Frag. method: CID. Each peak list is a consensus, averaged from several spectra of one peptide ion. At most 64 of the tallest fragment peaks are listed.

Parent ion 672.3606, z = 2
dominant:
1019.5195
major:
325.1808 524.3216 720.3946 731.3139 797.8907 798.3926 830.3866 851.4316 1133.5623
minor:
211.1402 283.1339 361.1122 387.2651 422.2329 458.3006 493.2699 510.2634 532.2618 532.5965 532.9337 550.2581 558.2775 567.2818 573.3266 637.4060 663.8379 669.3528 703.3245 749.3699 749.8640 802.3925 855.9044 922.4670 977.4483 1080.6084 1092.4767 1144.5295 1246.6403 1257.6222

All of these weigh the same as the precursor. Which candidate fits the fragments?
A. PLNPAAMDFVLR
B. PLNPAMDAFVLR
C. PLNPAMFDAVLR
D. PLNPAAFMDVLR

Option C, PLNPAMFDAVLR.

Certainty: almost certain
Ions assigned:
1019.5195: y9
325.1808: b3
1133.5623: y10
851.4316: y7
720.3946: y6
922.4670: y8
510.2634: y9^2
567.2818: y10^2
573.3266: y5
458.3006: y4
663.8379: precursor-NH3^2
387.2651: y3
493.2699: b5
1246.6403: y11
422.2329: b4
283.1339: int NPA
211.1402: b2
558.2775: y10-H2O^2